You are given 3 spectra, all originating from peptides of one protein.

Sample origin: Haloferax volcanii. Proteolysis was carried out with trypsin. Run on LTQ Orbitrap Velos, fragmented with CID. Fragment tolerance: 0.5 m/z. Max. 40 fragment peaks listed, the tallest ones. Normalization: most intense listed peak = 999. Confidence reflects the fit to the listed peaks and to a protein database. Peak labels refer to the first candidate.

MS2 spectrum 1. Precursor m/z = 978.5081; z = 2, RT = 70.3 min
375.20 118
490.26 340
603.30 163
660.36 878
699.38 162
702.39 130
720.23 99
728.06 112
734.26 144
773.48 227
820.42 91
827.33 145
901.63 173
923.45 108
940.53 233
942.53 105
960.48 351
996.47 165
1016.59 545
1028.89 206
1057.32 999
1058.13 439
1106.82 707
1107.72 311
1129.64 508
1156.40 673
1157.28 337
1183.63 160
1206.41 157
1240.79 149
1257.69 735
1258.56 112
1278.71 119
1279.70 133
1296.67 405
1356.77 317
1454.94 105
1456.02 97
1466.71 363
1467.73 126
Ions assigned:
| m/z | ion |
|---|---|
| 375.20 | y3 |
| 490.26 | y4 |
| 603.30 | y5 |
| 660.36 | y6 |
| 699.38 | b7 |
| 773.48 | y7 |
| 827.33 | b8 |
| 901.63 | y8 |
| 923.45 | b9-17 |
| 940.53 | b9 |
| 1016.59 | y9 |
| 1129.64 | y10 |
| 1183.63 | b11 |
| 1257.69 | y11 |
| 1258.56 | y11 isotope |
| 1278.71 | b12-18 |
| 1279.70 | b12-17 |
| 1296.67 | b12 |
| 1356.77 | y12 |
| 1466.71 | b14 |
| 1467.73 | b14 isotope |
Putative peptide: DLGANEVQLDQIGIDVTR (prob. 99%)

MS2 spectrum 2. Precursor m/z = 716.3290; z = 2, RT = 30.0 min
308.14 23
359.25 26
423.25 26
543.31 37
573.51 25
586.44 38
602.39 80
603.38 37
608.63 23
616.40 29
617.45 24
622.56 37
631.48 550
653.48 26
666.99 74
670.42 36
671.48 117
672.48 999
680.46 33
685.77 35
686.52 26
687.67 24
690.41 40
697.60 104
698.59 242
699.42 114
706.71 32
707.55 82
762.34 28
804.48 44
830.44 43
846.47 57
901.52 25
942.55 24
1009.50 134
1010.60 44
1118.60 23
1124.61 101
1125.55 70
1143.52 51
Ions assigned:
| m/z | ion |
|---|---|
| 308.14 | b3 |
| 423.25 | b4 |
| 586.44 | b5 |
| 602.39 | y6 |
| 603.38 | y6 isotope |
| 631.48 | y11^2 |
| 666.99 | y12^2 |
| 707.55 | parent-18^2 |
| 830.44 | b7 |
| 846.47 | y8 |
| 901.52 | b8 |
| 1009.50 | y9 |
| 1010.60 | y9 isotope |
| 1124.61 | y10 |
| 1125.55 | y10 isotope |
Putative peptide: VAHDYEDAGDAIR (prob. 99%)

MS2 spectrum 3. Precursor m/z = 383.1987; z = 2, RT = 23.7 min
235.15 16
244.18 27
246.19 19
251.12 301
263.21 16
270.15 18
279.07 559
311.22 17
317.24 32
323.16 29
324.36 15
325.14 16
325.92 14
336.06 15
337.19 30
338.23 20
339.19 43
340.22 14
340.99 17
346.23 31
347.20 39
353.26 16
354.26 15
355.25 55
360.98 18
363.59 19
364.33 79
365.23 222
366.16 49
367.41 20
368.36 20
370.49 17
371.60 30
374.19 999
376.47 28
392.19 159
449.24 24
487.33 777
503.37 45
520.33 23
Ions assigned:
| m/z | ion |
|---|---|
| 244.18 | y5^2 |
| 251.12 | a2 |
| 279.07 | b2 |
| 317.24 | y3 |
| 392.19 | b3 |
| 449.24 | b4 |
| 487.33 | y5 |
| 520.33 | b5 |
Putative peptide: DYIGAAR (prob. 99%)

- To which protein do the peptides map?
  Uridylate kinase (pyrH, A0A558GF61).

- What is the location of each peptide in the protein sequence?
  DYIGAAR (50-56), DLGANEVQLDQIGIDVTR (57-74), VAHDYEDAGDAIR (92-104).

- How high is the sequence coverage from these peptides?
  They cover 38 of 237 residues (16%).